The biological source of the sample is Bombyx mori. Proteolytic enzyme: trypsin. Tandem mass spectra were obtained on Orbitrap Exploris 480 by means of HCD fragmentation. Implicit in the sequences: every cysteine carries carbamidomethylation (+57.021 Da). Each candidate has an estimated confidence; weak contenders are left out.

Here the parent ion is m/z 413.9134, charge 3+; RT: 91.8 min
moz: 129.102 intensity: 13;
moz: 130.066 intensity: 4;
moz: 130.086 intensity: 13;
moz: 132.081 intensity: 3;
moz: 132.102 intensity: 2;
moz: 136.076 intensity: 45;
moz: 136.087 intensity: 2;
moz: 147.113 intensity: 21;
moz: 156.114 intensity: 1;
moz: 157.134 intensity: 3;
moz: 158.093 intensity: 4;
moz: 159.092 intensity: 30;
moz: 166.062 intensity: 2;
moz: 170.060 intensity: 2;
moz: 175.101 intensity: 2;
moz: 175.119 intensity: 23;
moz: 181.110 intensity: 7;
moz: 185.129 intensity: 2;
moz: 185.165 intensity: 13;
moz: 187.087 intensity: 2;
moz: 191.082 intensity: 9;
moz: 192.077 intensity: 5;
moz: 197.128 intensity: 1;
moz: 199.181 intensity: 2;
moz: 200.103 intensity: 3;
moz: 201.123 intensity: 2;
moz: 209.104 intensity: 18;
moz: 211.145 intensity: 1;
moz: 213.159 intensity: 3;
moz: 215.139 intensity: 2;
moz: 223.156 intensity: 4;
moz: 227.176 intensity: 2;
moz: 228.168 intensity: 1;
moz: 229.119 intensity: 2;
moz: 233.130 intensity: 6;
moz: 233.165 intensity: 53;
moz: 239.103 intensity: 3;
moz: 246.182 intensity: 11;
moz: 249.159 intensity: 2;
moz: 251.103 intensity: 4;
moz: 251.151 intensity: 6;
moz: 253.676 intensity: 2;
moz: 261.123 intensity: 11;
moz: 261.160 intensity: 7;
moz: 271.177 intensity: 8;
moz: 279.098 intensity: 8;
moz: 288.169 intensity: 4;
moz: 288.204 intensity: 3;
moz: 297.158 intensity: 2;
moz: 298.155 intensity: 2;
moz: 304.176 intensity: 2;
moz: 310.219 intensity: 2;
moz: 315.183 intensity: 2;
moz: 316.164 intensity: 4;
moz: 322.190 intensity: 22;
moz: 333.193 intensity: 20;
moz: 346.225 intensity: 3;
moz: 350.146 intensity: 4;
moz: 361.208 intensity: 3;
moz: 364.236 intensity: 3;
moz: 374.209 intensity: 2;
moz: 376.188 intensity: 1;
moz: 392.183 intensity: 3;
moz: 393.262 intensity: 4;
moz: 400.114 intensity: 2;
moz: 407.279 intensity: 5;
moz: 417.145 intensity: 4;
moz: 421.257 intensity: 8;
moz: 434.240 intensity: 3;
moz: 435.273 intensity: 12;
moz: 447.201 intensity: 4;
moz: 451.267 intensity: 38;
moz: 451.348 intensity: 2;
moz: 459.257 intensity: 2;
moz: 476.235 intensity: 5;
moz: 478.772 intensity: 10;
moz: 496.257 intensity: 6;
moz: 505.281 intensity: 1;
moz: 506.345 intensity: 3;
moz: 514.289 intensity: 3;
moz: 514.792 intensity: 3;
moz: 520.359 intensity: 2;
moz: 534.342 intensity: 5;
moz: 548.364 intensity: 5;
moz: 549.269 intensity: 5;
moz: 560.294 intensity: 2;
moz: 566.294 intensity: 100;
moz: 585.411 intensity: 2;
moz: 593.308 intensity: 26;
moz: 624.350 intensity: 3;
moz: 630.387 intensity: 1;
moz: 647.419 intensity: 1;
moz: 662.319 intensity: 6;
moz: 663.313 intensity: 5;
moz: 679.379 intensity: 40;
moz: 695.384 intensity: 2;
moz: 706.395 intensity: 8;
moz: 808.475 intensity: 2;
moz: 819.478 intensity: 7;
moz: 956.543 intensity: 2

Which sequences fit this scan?
VLAHLLPYWK
Certainty: 99%

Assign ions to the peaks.
| m/z | ion |
|---|---|
| 136.08 | immonium Y |
| 159.09 | immonium W |
| 593.31 | y4+ |
| 322.19 | int. LAH |
| 147.11 | y1+ |
| 333.19 | y2+ |
| 129.10 | y1-H2O+ |
| 185.17 | a2+ |
| 130.09 | y1-NH3+ |
| 435.27 | int. LAHL |
| 478.77 | y7++ |
| 421.26 | b4+ |
| 706.40 | y5+ |
| 819.48 | y6+ |
| 496.26 | y3+ |
| 534.34 | b5+ |
| 393.26 | a4+ |
| 447.20 | int. PYW |
| 316.16 | y2-NH3+ |
| 364.24 | int. HLL |
| 506.35 | a5+ |
| 514.79 | y8++ M+1 |
| 514.29 | y8++ |
| 213.16 | b2+ |
| 297.16 | y4++ |
| 315.18 | y2-H2O+ |
| 956.54 | y7+ |
| 374.21 | int. LPY |
| 647.42 | b6+ |

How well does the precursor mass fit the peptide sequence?
The theoretical value, m/z 413.9131, yields a relative error of +0.6 ppm.

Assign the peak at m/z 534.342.
That's b5+ at m/z 534.342, in other words the first 5 residues (VLAHL), charge 1+.

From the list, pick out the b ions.
b2, b4, b5 and b6.